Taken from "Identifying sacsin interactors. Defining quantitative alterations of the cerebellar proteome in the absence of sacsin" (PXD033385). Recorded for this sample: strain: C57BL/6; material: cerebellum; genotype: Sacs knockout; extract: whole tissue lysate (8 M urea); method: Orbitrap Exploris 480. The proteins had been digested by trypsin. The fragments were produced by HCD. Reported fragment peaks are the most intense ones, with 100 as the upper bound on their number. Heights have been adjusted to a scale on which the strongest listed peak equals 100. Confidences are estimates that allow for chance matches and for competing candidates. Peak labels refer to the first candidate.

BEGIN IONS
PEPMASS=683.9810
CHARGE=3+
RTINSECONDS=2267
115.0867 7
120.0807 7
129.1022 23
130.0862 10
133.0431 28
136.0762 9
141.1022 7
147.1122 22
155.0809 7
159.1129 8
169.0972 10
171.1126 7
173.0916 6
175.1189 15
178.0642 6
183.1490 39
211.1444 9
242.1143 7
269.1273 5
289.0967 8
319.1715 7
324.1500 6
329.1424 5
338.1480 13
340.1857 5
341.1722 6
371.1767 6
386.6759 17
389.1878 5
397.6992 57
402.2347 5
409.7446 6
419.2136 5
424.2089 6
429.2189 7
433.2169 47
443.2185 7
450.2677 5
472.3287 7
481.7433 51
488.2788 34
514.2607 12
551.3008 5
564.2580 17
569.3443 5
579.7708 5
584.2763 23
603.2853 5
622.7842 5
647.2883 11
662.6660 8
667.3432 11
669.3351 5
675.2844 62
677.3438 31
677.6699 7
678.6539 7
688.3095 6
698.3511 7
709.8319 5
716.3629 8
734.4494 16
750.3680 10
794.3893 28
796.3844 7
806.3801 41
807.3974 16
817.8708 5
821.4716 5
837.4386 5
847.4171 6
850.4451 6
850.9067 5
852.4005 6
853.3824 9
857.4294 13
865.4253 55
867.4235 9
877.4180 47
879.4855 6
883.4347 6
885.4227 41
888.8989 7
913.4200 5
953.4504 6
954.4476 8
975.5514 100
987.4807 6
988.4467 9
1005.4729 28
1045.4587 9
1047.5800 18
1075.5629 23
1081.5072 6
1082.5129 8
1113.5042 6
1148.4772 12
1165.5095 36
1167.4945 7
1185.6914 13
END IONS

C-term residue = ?
It is arginine (R).

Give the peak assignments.
  175.12 y1
  319.17 y3
  564.26 y5
  677.34 y6
  806.38 y7
  877.42 y8
  1005.47 y9
  1165.51 y10
  675.28 b6
  338.15 b6^2
  386.68 b7^2
  885.42 b8
  443.22 b8^2
  1045.46 b9
  622.78 b11^2
  987.48 y9-18
  988.45 y9-17
  1148.48 y10-17
  269.13 b2-17
  329.14 b6-18^2
  867.42 b8-18
  857.43 a8
  371.18 int(C(cam)PL)
  133.04 Imm-C(cam)

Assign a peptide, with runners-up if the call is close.
ERASAC(cam)PLC(cam)QAELNMGSR
Confidence: secure, 98%

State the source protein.
Protein bassoon (Bsn, O88737, Mus musculus), residues 459 to 476.

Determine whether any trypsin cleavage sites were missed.
The count is 1, after R2.